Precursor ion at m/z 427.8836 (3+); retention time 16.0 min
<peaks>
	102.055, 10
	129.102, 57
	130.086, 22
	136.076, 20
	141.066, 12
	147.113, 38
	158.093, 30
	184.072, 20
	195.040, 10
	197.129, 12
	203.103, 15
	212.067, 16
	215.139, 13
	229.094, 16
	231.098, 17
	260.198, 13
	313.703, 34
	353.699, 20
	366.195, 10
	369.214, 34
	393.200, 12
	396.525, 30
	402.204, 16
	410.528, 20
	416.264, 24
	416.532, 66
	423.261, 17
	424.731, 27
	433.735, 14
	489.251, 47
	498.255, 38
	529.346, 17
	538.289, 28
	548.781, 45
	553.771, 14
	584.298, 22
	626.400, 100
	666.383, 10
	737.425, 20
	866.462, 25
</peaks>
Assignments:
ion	m/z
y1-H2O	129.102
y8-H2O²⁺	489.251
y9²⁺	548.781
y8²⁺	498.255
y1	147.113
y6²⁺	369.214
a2	158.093
y4	538.289
y7-H2O²⁺	424.731
y7	866.462
y1-NH3	130.086
y10²⁺	584.298
imm. Y	136.076
y6	737.425
y3	423.261
int TE	231.098
int TE-CO	203.103
y7²⁺	433.735
y2	260.198
y5	666.383
imm. E	102.055
Suggested sequence: NATEEAKDYLK (prob. 0.99)
Error: +3.2 ppm
Bonds covered: 10 of 10
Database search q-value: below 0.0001
From protein: Bifunctional short chain isoprenyl diphosphate synthase (idsA, Q6M172)
Stretches of unproven order: none

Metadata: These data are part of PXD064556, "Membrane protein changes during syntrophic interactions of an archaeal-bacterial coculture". The study's record names Nitratidesulfovibrio vulgaris str. Hildenborough and Methanococcus maripaludis S2. enzyme=trypsin. These are HCD spectra acquired on Orbitrap Exploris 480.